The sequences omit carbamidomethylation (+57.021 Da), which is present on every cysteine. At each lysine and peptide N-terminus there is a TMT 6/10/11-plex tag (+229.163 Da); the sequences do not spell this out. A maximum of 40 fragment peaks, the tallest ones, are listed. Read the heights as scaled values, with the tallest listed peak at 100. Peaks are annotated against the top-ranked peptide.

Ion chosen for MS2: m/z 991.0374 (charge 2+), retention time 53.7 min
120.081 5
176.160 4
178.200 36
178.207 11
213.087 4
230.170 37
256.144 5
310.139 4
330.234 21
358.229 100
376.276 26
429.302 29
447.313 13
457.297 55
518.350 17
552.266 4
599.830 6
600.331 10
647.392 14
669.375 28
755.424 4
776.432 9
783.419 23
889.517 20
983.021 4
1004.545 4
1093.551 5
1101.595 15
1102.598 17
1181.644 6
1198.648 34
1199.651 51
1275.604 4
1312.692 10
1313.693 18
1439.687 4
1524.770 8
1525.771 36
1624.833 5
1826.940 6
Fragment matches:
ion	m/z
b(1)	358.229
b(2)	457.297
intact tag	230.170
y(9)	1198.648
a(2)	429.302
b(4)	669.375
y(1)	376.276
b(5)	783.419
a(1)	330.234
y(6)	889.517
y(3)	518.350
y(8) 13C	1102.598
y(8)	1101.595
y(4)	647.392
y(2)	447.313
y(10)	1312.692
y(5)	776.432
y(12)	1524.770
y(9)^2+	599.830
a(5)	755.424
PPD internal	310.139
y(7)	1004.545
PPDLE internal	552.266
PD internal	213.087
Rank 1: QVPDNPPDLEEAAK [99%]
Mods: only the fixed ones
Chemical formula: C81[13C]8H143N19[15N]2O29
Error: +1.7 ppm
Matched intensity: 71%
Backbone bonds with an ion: 12 of 13
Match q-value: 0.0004
Protein match: Isoform IIB2 of Low affinity immunoglobulin gamma Fc region receptor II (Fcgr2, P08101-2)
Residues: 240-253

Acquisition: The sample originates from Mus musculus. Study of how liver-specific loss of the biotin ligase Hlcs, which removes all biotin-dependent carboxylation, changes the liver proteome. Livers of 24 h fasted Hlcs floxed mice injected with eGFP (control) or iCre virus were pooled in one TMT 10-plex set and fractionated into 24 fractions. The peptides come from proteins digested with trypsin. Spectra were acquired by HCD fragmentation; the instrument was Orbitrap Fusion Lumos.